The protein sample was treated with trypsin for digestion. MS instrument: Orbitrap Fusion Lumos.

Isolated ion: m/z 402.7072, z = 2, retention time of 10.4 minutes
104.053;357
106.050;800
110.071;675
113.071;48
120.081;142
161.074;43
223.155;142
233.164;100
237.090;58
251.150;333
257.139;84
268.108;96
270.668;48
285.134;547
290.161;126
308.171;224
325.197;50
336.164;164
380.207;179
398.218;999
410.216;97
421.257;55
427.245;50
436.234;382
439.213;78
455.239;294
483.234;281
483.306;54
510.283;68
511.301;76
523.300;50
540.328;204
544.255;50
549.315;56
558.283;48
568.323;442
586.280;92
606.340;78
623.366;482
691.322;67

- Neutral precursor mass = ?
  Subtract 1.00728 from the m/z and multiply the result by 2: 803.400 Da.

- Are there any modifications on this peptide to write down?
  The answer is no.

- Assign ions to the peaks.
  106.050  y1+
237.090  y2+
544.255  y5+
691.322  y6+
398.218  b3+
511.301  b4+
568.323  b5+
380.207  b3-H2O+
233.164  a2+
483.306  a4+
540.328  a5+
223.155  internal HL-CO
251.150  internal HL
257.139  internal FH-CO
285.134  internal FH
308.171  internal HLG
439.213  internal HLGM
455.239  internal FHLG
104.053  imm. M
110.071  imm. H
120.081  imm. F

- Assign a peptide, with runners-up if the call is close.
  1. LFHLGMS - confident, 99%

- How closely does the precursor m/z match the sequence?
  By calculation the m/z is 402.7073, which means an error of -0.2 ppm.

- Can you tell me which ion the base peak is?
  For m/z 398.218, the assignment is b3+: the first 3 residues (LFH), charge 1+.

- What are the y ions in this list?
  y1, y2, y5 and y6.

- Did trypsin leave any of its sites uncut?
  No site was missed.